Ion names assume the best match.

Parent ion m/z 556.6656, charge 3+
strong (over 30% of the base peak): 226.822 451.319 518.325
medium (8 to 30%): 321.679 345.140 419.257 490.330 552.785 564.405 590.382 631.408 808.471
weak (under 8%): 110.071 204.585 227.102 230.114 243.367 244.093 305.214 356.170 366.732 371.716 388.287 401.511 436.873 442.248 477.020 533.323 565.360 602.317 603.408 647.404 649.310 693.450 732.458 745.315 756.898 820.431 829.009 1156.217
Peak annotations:
518.325 b(2)+
451.319 y(1)+
564.405 y(2)+
631.408 b(3)+
419.257 b(1)+
345.140 int. TQD
490.330 a(2)+
808.471 y(4)+
732.458 b(4)+
230.114 int. TQ
305.214 whole tag
603.408 a(3)+
244.093 int. QD
693.450 y(3)+
ID: (+304.21)-NVITQDELK(+304.21) (almost certain, 99%)
Elemental formula: C61[13C]14H128N14[15N]4O23 | Calculated monoisotopic mass: 1666.9751 Da | Share of listed intensity explained: 52% | Cleavages seen: 8 of 8 | Source protein: Acyl-coenzyme A dehydrogenase (Bd2174, Q6ML47)

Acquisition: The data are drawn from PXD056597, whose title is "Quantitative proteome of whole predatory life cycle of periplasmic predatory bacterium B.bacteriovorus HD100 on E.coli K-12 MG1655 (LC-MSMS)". The biological source of the sample is Bdellovibrio bacteriovorus HD100. Recorded for this sample: strain: HD100 and K-12 MG1655; material: cell pellet; genotype: wild type; medium: Ca/HEPES buffer. Digestion was done with trypsin. Analysis was carried out on Orbitrap Fusion Lumos.